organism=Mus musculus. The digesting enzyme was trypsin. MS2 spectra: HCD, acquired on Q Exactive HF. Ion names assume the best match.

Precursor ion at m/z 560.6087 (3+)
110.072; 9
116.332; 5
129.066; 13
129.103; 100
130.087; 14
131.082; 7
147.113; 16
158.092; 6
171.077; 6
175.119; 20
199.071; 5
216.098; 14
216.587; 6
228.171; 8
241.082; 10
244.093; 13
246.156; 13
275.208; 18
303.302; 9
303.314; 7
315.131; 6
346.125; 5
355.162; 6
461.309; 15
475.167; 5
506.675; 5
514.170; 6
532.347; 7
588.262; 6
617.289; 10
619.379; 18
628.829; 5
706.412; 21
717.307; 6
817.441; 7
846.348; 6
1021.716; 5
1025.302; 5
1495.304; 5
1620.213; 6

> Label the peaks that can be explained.
m/z 147.113: y1
m/z 275.208: y2
m/z 461.309: y4
m/z 532.347: y5
m/z 619.379: y6
m/z 706.412: y7
m/z 244.093: b2
m/z 588.262: b5
m/z 717.307: b6
m/z 846.348: b7
m/z 129.103: y1-H2O
m/z 130.087: y1-NH3
m/z 817.441: y8-NH3
m/z 355.162: b3-NH3
m/z 216.098: a2
m/z 346.125: int(SEE)
m/z 475.167: int(SEEE)

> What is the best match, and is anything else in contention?
NEKSEEEQSSASVKK
Reliability: very high

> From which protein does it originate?
Heterogeneous nuclear ribonucleoproteins C1/C2 (Hnrnpc, Q9Z204), residues 238 to 252.

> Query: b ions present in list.
b2, b5, b6 and b7.

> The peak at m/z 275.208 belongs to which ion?
m/z 275.208 is due to y2, that is, the last 2 residues (KK), charge 1+.

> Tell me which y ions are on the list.
y1, y2, y4, y5, y6 and y7.